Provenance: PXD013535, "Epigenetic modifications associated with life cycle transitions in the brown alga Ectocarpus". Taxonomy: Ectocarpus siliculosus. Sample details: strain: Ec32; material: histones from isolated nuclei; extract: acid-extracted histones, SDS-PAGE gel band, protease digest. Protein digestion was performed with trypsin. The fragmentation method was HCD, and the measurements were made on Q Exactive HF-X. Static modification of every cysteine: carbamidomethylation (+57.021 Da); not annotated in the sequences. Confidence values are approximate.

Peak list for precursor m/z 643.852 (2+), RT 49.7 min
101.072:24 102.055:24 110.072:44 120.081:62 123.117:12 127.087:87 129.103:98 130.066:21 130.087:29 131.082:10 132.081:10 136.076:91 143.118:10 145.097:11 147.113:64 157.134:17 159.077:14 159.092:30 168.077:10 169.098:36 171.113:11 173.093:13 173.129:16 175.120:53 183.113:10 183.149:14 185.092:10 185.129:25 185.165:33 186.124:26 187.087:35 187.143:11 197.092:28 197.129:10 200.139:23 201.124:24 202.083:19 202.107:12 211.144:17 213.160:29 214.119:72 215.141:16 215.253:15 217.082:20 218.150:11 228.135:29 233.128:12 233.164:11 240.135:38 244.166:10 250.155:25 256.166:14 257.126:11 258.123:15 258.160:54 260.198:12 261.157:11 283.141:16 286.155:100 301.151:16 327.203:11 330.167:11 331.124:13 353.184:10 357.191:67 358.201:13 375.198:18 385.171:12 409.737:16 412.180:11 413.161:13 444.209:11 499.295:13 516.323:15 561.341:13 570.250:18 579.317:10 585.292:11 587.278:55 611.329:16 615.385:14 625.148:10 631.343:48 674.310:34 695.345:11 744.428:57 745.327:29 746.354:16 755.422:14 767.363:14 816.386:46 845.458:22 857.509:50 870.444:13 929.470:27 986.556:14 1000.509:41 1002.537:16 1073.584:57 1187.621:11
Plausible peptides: {"VNSELLDQQLK": 0.99}
Modified residues: none | Share of listed intensity explained: 27% | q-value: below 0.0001 | Source protein: Uncharacterized protein (Esi_0084_0037, D7G7K7) | Neutral mass: 1285.689 Da | Order not shown by the fragments: D7-Q9
Matched peaks: 101.072 (imm Q), 102.055 (imm E), 129.103 (y1-H2O), 130.087 (y1-NH3), 147.113 (y1), 186.124 (a2), 197.092 (b2-NH3), 214.119 (b2), 260.198 (y2), 283.141 (b3-H2O), 301.151 (b3), 330.167 (internal-SEL), 331.124 (internal-NSE), 412.180 (b4-H2O), 444.209 (internal-NSEL), 631.343 (y5), 744.428 (y6), 857.509 (y7), 986.556 (y8), 1073.584 (y9), 1187.621 (y10)